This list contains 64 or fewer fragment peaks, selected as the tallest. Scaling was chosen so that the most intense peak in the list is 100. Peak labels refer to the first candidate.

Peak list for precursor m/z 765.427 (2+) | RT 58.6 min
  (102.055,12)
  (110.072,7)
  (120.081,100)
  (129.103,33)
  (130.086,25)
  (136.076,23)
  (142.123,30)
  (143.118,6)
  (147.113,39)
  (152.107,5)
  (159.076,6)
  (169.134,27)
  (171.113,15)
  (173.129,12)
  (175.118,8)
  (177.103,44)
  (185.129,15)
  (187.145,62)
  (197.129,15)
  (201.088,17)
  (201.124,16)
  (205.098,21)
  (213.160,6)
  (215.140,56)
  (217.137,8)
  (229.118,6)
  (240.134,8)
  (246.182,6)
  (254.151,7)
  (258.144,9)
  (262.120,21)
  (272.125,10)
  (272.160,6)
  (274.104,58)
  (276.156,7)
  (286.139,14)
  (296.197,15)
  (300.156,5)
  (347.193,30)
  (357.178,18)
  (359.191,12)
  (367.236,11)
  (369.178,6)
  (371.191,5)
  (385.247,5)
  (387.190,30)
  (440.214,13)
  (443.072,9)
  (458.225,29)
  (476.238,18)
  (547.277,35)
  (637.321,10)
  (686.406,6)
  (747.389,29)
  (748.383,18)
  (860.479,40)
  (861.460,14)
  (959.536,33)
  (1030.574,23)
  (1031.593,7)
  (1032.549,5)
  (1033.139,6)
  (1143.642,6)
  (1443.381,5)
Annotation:
147.113 y(1) +K
276.156 y(2) +E
347.193 y(3) +A
476.238 y(4) +E
547.277 y(5) +A
747.389 y(7) +TV
860.479 y(8) +L
959.536 y(9) +V
1030.574 y(10) +A
1143.642 y(11) +L
215.140 b(2) +IT
272.160 b(3) +G
387.190 b(4) +D
129.103 y(1)-H2O
130.086 y(1)-NH3
258.144 y(2)-H2O
458.225 y(4)-H2O
197.129 b(2)-H2O
254.151 b(3)-H2O
369.178 b(4)-H2O
187.145 a(2)
359.191 a(4)
143.118 AV-CO internal
159.076 TG internal
171.113 AV internal
173.129 TV-CO internal
185.129 LA internal
201.088 AE internal
201.124 TV internal
213.160 VL internal
229.118 DL internal
272.125 AEA internal
274.104 TGD internal
286.139 GDL internal
300.156 DLA internal
357.178 GDLA internal
371.191 VAEA internal
385.247 AVLT internal
102.055 imm. E
Peptide candidates: {"ITGDLAVLTVAEAEK": "99%"}
Modifications: none | Calculated monoisotopic mass: 1528.8348 Da | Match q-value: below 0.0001 | Neutral mass: 1528.839 Da

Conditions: The sample: material: cell pellet. Protease for the digest: trypsin. Spectra were acquired on Q Exactive.